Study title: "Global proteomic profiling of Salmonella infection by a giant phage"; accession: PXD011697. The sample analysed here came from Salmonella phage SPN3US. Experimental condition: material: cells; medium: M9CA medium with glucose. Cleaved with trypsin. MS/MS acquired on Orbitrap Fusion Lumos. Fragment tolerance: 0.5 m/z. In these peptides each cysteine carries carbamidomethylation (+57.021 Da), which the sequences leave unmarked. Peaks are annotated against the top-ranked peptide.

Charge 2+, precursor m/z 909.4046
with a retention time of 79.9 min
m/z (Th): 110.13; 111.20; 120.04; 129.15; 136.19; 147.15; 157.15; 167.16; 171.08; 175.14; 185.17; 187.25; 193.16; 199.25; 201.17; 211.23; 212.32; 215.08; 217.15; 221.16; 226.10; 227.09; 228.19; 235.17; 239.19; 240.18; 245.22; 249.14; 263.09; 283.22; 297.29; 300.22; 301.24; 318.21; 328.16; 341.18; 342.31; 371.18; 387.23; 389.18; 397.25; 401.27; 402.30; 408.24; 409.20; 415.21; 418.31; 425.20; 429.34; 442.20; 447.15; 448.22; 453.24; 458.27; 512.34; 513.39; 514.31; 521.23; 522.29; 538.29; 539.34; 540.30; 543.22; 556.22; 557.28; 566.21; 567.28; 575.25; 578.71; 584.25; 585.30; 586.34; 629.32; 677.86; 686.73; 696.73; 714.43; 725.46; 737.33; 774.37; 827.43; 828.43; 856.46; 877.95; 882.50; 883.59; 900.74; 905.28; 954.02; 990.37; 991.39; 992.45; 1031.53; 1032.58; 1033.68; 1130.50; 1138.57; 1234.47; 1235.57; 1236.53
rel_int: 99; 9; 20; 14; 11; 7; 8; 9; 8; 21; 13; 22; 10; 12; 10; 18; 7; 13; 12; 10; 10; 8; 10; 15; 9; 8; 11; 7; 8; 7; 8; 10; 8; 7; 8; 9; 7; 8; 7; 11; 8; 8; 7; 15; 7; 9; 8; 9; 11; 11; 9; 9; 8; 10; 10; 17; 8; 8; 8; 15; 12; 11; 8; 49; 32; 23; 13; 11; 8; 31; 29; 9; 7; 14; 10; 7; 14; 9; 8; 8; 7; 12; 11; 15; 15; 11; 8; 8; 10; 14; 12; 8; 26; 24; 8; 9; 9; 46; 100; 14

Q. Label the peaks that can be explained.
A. 175.14 y1+ +R; 425.20 y3+ +YS; 714.43 y5+ +EC; 827.43 y6+ +L; 990.37 y7+ +Y; 1234.47 y9+ +PF; 199.25 b2+ +[-17.0265]-QS; 447.15 b4+ +FT; 584.25 b5+ +H; 828.43 b7+ +PF; 157.15 y1-H2O+; 245.22 y2-NH3+; 408.24 y3-NH3+; 328.16 b3-H2O+; 566.21 b5-H2O+; 171.08 a2+; 318.21 a3+; 556.22 a5+; 110.13 imm H; 120.04 imm F; 136.19 imm Y

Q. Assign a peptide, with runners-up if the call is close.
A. {"[-17.0265]-QSFTHPFYLECYSR": "99%"}

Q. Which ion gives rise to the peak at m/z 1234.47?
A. Ion y9+ is the peak at m/z 1234.47: the last 9 residues (PFYLECYSR), charge 1+.